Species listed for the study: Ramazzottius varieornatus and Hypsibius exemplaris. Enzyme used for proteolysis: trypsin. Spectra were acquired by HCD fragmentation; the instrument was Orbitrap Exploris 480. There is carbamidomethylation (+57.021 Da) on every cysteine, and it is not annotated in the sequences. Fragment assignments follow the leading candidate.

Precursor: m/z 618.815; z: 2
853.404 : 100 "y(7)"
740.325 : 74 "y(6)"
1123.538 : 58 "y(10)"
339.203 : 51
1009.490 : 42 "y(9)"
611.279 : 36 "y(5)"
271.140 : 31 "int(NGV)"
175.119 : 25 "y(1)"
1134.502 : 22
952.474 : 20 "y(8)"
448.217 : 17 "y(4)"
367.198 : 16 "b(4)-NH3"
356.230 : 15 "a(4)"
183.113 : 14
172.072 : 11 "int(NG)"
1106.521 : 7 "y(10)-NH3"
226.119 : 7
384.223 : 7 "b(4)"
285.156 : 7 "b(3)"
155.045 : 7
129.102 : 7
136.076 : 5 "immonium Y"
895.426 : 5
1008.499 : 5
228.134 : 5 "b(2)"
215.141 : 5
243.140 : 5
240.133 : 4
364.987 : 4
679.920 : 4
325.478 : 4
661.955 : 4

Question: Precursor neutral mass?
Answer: Multiplying (m/z − 1.00728) by 2 gives a neutral mass of 1235.615 Da.

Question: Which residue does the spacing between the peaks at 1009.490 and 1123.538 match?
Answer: Difference 114.048, in line with asparagine (N) (residue mass 114.043).

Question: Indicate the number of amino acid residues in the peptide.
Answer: It contains 11 residues.

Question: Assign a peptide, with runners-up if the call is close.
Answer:
1. INGVIEYSADR, 0.99

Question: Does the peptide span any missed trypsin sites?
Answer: No, none.